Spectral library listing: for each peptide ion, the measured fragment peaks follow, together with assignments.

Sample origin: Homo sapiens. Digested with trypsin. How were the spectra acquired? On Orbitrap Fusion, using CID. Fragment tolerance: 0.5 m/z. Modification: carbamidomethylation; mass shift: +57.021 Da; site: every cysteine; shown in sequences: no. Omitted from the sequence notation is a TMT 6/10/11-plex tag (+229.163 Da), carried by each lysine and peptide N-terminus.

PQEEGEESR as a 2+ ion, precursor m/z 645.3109
(230.1) 36
(262.1) 20 y_2
(288.3) 9
(315.3) 14
(343.2) 26
(345.2) 9
(358.3) 8
(376.4) 13
(391.2) 8 y_3
(437.8) 20
(443.5) 12
(444.3) 13
(455.3) 10 b_2
(464.3) 9
(471.3) 12
(472.3) 48
(473.3) 14
(515.4) 11
(521.3) 10
(522.5) 10
(530.4) 8
(531.3) 18
(535.5) 9
(539.3) 14
(541.3) 11
(542.4) 9
(544.3) 12
(545.3) 8
(554.6) 6
(558.5) 14
(559.5) 8
(566.6) 12
(572.7) 9
(573.4) 18
(574.4) 8
(577.4) 18 y_5
(580.7) 10
(584.4) 11 b_3
(586.5) 7
(588.0) 8
(589.1) 7
(591.1) 7
(596.1) 11
(601.3) 9
(602.4) 7
(606.2) 9
(607.2) 8
(612.4) 17
(613.6) 12
(614.6) 10
(615.5) 7
(616.4) 8
(617.4) 12
(618.6) 8
(622.2) 21
(623.1) 25
(624.1) 25
(625.0) 10
(626.4) 62
(627.4) 63
(628.4) 37
(629.5) 8
(631.1) 34
(632.0) 17
(633.1) 11
(635.7) 62
(636.6) 100 precursor-H2O 2+
(637.4) 19
(706.4) 9 y_6
(713.5) 17 b_4
(714.5) 7 b_4 13C
(716.5) 15
(717.4) 7
(752.3) 8
(769.5) 7
(803.4) 12
(814.6) 6
(818.3) 48
(819.4) 24
(835.5) 13 y_7
(836.5) 7 y_7 13C
(899.5) 12 b_6
(932.5) 9
(944.5) 10
(947.3) 33
(948.3) 13
(1001.6) 10
(1028.6) 19 b_7
(1029.7) 13 b_7 13C
(1060.6) 14
(1061.5) 11
(1114.5) 7
(1115.6) 28 b_8
(1116.5) 12 b_8 13C
(1131.4) 16
(1132.5) 55
(1133.5) 47
(1134.5) 35
(1135.5) 34
(1136.5) 10
Estimated probability: 0.98

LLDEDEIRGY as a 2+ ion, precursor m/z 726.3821
(230.1) 14
(239.4) 11
(244.6) 15
(343.6) 29
(344.4) 11
(376.4) 13
(383.4) 11
(434.2) 10
(439.3) 12
(456.3) 17 b_2
(462.3) 11
(466.3) 93
(467.3) 12
(471.8) 11
(473.5) 11
(474.4) 14
(480.2) 10
(481.4) 11
(487.4) 11
(491.3) 11
(504.4) 14
(505.3) 10
(508.4) 78 y_4
(509.4) 16 y_4 13C
(514.3) 19
(516.6) 12
(524.4) 10
(539.4) 14
(560.4) 13
(571.4) 81 b_3
(572.4) 15 b_3 13C
(575.2) 10
(578.5) 15
(580.1) 17
(589.6) 23
(593.6) 13
(600.4) 36
(601.5) 12
(606.4) 14
(607.6) 57 b_8 2+
(608.4) 13
(613.3) 10
(616.4) 15
(619.4) 13 y_5-H2O
(620.4) 18 y_5-NH3
(627.5) 10
(634.3) 17
(635.5) 25
(636.5) 10
(637.3) 56 y_5
(638.4) 28 y_5 13C
(644.6) 12
(646.0) 29
(654.8) 16
(665.4) 11
(673.4) 12
(675.3) 16
(681.6) 24
(686.7) 12
(690.5) 33
(691.7) 14
(692.6) 20
(693.5) 77
(694.4) 22
(696.3) 20
(697.5) 11
(698.4) 11
(700.5) 19 b_4
(701.4) 14
(702.9) 31
(704.0) 16
(705.2) 16
(707.5) 64
(708.5) 100
(709.5) 60
(710.3) 21
(711.7) 15
(717.2) 62 precursor-H2O 2+
(718.1) 51
(752.5) 17 y_6
(789.4) 11
(815.6) 81 b_5
(816.5) 55 b_5 13C
(817.5) 11
(863.5) 25 y_7-H2O
(881.4) 59 y_7
(882.5) 31 y_7 13C
(939.6) 17
(944.6) 47 b_6
(945.6) 24 b_6 13C
(974.8) 16
(975.6) 10
(1058.7) 12
(1070.5) 12
(1075.7) 11
(1077.6) 11
(1109.6) 19 y_9
(1110.6) 22
(1295.7) 24
(1297.2) 13
Estimated probability: 0.99

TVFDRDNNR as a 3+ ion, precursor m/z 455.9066
(158.1) 4
(175.2) 16 y_1
(230.2) 11
(255.2) 4
(266.9) 6
(272.2) 7
(289.2) 4 y_2
(320.8) 3
(329.3) 24
(331.3) 8 b_1
(337.9) 88 y_5 2+
(338.8) 7
(369.3) 3
(376.3) 6
(386.4) 13
(387.3) 4
(389.3) 4
(395.1) 5
(402.6) 6
(403.3) 41 y_3
(404.3) 11 y_3 13C
(406.2) 13
(408.4) 3
(410.7) 6
(411.5) 3
(412.4) 5
(416.5) 4
(418.6) 3
(419.5) 4
(423.1) 16
(424.1) 15
(425.0) 21 b_5 2+
(428.3) 3
(430.2) 53 b_2
(431.2) 12 b_2 13C
(432.1) 7
(433.1) 12
(433.8) 20
(434.4) 13
(435.6) 12
(436.6) 8
(437.5) 8
(438.6) 6
(439.3) 4
(440.7) 18
(441.5) 25
(442.5) 5
(444.0) 17
(444.9) 18
(446.1) 64
(446.8) 10
(447.5) 8
(448.9) 7
(450.3) 44 precursor-H2O 3+
(468.0) 7
(473.5) 4
(474.6) 3
(480.9) 4
(482.5) 65 b_6 2+
(483.4) 10
(489.0) 15
(491.0) 4
(500.3) 7
(501.4) 6
(517.3) 7
(518.4) 26 y_4 or y_8 2+
(519.4) 6
(530.6) 5
(531.5) 3
(538.6) 9
(539.5) 16 b_7 2+
(547.8) 6
(548.5) 9
(549.5) 4
(554.5) 6
(558.6) 3
(560.6) 4
(568.7) 9
(569.4) 4
(577.5) 14 b_3
(578.5) 5 b_3 13C
(582.3) 7
(583.0) 7
(587.2) 9
(588.2) 9
(594.6) 8
(596.1) 100
(597.0) 53
(598.0) 7
(602.6) 8
(603.7) 12
(604.7) 59
(605.6) 82
(606.5) 18
(657.4) 5
(692.4) 39 b_4
(693.4) 14 b_4 13C
(754.5) 3
(755.5) 4
(772.5) 5
Estimated probability: 0.99